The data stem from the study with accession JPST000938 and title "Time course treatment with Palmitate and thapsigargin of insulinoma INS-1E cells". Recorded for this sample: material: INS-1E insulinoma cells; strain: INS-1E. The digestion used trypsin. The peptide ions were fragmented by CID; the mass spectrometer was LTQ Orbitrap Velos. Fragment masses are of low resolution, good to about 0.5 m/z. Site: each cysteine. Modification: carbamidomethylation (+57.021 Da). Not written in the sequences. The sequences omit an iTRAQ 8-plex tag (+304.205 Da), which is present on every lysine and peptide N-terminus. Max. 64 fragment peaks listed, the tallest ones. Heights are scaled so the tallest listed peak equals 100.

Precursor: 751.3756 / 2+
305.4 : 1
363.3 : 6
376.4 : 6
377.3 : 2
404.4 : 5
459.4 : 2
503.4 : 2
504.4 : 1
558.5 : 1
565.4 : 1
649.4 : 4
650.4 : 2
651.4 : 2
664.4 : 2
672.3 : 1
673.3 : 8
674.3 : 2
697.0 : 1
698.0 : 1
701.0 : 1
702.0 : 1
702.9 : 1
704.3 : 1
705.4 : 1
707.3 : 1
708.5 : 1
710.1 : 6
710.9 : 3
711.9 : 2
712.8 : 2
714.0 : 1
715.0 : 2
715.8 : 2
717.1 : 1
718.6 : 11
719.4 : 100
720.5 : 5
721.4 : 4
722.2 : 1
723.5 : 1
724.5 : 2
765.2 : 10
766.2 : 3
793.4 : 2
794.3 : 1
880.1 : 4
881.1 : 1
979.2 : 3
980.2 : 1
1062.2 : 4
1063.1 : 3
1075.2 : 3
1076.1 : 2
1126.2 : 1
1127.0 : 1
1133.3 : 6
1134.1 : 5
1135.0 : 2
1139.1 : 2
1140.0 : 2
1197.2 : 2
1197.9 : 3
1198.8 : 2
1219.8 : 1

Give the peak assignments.
y3: 363.3
b1: 376.4
b1 isotope: 377.3
b4-H2O: 719.4
b4-H2O isotope: 720.5
y7: 765.2
y7 isotope: 766.2

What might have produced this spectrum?
AM(ox)VDSLSDTSR
Confidence: 98%

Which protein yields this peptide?
Enhancer trap locus 4 (Etl4, A0A8I6GEH8, Rattus norvegicus), residues 1274 to 1284.

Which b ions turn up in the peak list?
b1.

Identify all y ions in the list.
y3 and y7.